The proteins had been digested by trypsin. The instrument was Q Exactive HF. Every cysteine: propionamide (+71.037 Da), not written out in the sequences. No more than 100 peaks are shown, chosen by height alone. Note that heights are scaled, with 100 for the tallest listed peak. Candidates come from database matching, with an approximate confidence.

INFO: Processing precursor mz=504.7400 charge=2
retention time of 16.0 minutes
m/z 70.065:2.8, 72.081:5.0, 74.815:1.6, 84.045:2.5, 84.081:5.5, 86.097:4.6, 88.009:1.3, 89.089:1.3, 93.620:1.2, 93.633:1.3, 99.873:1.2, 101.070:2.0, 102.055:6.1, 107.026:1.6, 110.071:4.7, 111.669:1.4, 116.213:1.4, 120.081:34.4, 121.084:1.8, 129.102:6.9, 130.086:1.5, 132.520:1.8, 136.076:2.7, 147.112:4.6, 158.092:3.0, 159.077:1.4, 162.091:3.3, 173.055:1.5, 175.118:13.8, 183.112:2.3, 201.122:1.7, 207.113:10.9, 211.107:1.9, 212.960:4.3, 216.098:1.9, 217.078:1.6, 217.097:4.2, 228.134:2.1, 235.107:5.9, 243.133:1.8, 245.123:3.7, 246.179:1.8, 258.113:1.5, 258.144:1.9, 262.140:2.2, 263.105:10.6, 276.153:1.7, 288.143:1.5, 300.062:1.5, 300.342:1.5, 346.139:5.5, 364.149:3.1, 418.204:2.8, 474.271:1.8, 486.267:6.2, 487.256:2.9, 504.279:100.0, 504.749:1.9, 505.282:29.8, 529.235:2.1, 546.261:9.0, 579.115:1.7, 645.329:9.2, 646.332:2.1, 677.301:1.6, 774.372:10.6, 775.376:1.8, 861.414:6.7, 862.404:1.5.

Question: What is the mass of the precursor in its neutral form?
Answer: 1007.465 Da. Working: subtract the proton mass 1.00728 from the m/z, then multiply by 2.

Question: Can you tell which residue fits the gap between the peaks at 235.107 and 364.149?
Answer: The observed gap, 129.042, agrees with the residue mass of glutamate (E), 129.043.

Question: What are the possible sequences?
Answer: {"FSEVQNER": 0.99}

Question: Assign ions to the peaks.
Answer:
120.081,immonium F
175.118,y1
207.113,a2
774.372,y6
645.329,y5
546.261,y4
102.055,immonium E
235.107,b2
346.139,b3-H2O
72.081,immonium V
217.097,b2-H2O
364.149,b3
158.092,y1-NH3
418.204,y3
84.045,immonium E-H2O
646.332,y5 13C
228.134,internal-VQ
529.235,y4-NH3
101.070,immonium Q
775.376,y6 13C
121.084,immonium F 13C